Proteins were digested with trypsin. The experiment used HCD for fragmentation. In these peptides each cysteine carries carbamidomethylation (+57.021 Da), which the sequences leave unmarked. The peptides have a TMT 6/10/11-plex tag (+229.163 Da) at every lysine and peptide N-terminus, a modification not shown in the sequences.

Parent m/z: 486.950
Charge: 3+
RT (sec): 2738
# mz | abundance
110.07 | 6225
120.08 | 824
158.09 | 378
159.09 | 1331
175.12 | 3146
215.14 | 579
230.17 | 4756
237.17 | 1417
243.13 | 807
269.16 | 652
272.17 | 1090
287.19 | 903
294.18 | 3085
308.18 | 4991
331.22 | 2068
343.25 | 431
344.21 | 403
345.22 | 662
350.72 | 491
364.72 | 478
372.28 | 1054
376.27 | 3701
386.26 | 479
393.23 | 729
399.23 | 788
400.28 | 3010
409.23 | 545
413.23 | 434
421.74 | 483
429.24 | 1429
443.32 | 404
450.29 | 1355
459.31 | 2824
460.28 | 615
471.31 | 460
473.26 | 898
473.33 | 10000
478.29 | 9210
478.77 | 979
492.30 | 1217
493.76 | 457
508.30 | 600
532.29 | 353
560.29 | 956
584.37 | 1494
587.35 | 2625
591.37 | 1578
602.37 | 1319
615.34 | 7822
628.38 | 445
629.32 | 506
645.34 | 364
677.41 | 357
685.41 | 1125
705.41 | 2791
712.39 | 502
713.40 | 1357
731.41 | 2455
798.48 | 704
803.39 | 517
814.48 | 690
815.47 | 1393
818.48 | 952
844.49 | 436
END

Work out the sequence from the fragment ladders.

The precursor has m/z 486.950 and charge 3+, which gives a neutral mass of 1457.828 Da.

y ladder, starting at 19.018 for water plus a proton, read from the C-terminus:
y1 376.27: +357.25 = K(+229.16)
y2 473.33: +97.06 = P
y3 602.37: +129.04 = E
y4 731.41: +129.04 = E
y5 844.49: +113.08 = L/I
Interval from the last y ion to the full peptide (MH+): 614.35 = a gap of unknown composition

b series, N-terminal end first, starting from the mass of a proton (1.007):
b1 331.22: +330.21 = T with the terminal +229.16
b2 478.29: +147.07 = F
b3 615.34: +137.05 = H

Record: peptide TFHIEEPK, matched; mass 1457.828 Da, calculated. Telling L from I takes more than these masses.

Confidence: 0.99
Fragment matches: 110.07 is imm H | 120.08 is imm F | 215.14 is int(IE-28) | 230.17 is intact tag | 237.17 is y2^2+ | 243.13 is int(IE) | 308.18 is b3^2+ | 331.22 is b1 | 364.72 is b4^2+ | 376.27 is y1 | 429.24 is b5^2+ | 450.29 is a2 | 460.28 is b2-18 | 473.33 is y2 | 478.29 is b2 | 493.76 is b6^2+ | 587.35 is a3 | 602.37 is y3 | 615.34 is b3 | 713.40 is y4-18 | 731.41 is y4 | 844.49 is y5